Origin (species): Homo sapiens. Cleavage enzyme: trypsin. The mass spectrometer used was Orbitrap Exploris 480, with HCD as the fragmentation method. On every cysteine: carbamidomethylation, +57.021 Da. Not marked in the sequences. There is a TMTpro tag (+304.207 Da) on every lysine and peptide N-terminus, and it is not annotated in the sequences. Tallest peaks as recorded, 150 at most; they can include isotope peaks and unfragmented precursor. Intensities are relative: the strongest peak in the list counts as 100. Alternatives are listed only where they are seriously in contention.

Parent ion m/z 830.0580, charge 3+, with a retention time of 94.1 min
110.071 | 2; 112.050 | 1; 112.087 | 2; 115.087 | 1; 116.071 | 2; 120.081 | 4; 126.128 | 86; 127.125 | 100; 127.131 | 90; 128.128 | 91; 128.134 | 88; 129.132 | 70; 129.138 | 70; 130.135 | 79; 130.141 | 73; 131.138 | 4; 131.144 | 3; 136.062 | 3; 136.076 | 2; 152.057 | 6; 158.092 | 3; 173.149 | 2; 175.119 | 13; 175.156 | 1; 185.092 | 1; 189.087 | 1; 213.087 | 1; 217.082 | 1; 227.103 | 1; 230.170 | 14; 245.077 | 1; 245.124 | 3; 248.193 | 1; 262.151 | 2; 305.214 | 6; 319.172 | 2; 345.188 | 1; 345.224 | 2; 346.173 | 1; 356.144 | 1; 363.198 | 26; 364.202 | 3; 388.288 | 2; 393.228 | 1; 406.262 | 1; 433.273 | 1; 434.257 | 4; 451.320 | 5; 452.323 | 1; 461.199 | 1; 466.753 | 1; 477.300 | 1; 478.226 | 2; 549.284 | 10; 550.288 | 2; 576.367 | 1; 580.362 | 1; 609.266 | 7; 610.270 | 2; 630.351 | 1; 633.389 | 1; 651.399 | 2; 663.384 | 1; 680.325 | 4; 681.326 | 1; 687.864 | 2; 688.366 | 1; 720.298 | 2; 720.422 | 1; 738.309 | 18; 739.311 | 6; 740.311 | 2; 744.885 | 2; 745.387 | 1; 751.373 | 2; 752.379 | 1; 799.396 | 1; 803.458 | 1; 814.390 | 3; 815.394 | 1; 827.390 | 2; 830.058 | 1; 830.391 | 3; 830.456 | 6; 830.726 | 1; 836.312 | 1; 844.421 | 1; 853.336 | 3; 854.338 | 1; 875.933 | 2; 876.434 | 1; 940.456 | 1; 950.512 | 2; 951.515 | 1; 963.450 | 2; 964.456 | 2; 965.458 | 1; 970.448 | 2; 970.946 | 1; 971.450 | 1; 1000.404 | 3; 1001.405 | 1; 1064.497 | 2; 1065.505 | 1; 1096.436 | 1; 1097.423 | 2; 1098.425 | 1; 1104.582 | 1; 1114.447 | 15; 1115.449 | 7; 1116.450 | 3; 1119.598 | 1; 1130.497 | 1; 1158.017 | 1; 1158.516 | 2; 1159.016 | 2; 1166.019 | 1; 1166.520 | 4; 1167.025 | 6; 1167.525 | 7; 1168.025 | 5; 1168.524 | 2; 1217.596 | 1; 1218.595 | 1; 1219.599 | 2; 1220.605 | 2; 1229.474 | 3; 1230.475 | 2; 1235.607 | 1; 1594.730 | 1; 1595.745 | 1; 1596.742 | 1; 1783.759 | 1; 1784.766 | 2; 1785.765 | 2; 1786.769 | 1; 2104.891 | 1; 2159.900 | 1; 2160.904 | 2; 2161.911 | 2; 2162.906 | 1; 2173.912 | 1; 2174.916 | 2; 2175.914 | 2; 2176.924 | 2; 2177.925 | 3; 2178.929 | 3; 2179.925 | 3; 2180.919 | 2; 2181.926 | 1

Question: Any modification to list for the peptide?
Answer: The answer is no.

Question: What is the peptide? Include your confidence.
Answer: EDMFKDNFDEMDTSR (confidence 0.99)

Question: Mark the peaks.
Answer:
112.087,Imm-R-NH3
120.081,Imm-F
126.128,reporter
127.125,reporter
127.131,reporter
128.128,reporter
128.134,reporter
129.132,reporter
129.138,reporter
130.135,reporter
130.141,reporter
131.138,reporter
131.144,reporter
158.092,y1-NH3
175.119,y1
189.087,internal-TS
217.082,internal-DT
245.077,internal-DE
245.124,y2-NH3
262.151,y2
305.214,cleaved tag
345.188,y3-H2O
346.173,y3-NH3
363.198,y3
364.202,y3+i
406.262,a1
434.257,b1
461.199,y4-NH3
478.226,y4
549.284,b2
550.288,b2+i
609.266,y5
610.270,y5+i
630.351,b5²⁺
680.325,b3
681.326,b3+i
687.864,b6²⁺
688.366,b6²⁺+i
720.298,y6-H2O
738.309,y6
739.311,y6+i
740.311,y6+2i
744.885,b7²⁺
745.387,b7²⁺+i
799.396,a4
827.390,b4
830.058,parent³⁺
830.391,parent³⁺+i
830.726,parent³⁺+2i
836.312,y7-NH3
853.336,y7
854.338,y7+i
875.933,b9²⁺
876.434,b9²⁺+i
940.456,b10²⁺
970.448,y13²⁺
970.946,y13²⁺+i
971.450,y13²⁺+2i
1000.404,y8
1001.405,y8+i
1096.436,y9-H2O
1097.423,y9-NH3
1098.425,y9-NH3+i
1114.447,y9
1115.449,y9+i
1116.450,y9+2i
1229.474,y10
1230.475,y10+i

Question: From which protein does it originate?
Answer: Tubulin gamma-1 chain (TUBG1, P23258), residues 411 to 425.

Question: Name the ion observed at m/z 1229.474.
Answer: The annotation at m/z 1229.474 is y10, which stands for the last 10 residues (DNFDEMDTSR), charge 1+.